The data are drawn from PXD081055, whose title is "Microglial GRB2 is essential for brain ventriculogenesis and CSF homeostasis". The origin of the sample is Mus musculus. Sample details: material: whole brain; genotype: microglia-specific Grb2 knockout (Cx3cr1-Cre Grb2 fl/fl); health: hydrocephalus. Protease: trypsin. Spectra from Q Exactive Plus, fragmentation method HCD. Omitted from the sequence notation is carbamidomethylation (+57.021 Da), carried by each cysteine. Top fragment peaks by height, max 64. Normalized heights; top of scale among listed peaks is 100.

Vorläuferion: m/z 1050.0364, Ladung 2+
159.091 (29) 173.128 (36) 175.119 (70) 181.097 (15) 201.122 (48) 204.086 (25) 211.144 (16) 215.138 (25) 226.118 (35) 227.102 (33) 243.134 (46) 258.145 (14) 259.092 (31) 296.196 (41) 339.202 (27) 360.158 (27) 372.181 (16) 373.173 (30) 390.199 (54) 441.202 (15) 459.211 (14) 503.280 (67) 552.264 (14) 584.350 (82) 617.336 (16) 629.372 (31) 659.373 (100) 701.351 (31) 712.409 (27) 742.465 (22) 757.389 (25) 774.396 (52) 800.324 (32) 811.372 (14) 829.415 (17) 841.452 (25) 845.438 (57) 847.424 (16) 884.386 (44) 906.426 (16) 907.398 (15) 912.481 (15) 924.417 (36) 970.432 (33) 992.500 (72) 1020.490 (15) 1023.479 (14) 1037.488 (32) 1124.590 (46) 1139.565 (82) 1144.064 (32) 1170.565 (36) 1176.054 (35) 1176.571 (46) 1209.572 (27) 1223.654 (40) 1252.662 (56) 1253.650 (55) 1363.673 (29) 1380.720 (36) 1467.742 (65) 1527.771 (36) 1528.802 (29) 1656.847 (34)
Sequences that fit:
1. LSLEEFQLFFADGVLNEK (confidence 99%)
Elemental formula: C98H147N21O30; Monoisotopic mass: 2098.0623 Da; Mass error: -1.9 ppm; Matched intensity: 50%; Bond coverage: 12 of 17; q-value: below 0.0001; From protein: N-terminal EF-hand calcium-binding protein 2 (Necab2, Q91ZP9); Position in protein: 83-100; Protein's organism: Mus musculus; Measured neutral mass: 2098.058 Da; Stretches of unproven order: L1-S2, L3-E4, G13-V14, N16-K18
Peak annotations:
659.373  y6
1139.565  y10
584.350  y5-H2O
992.500  y9
503.280  y4
845.438  y8
1252.662  y11
390.199  y3
774.396  y7
201.122  b2
243.134  int LE
296.196  b3-H2O
1380.720  y12
173.128  a2
1527.771  y13
1656.847  y14
701.351  b6-H2O
259.092  int EE
373.173  y3-NH3
1363.673  y12-NH3
215.138  int LE-CO
829.415  b7-H2O
372.181  y3-H2O
847.424  b7
258.145  y2-H2O
459.211  int SLEE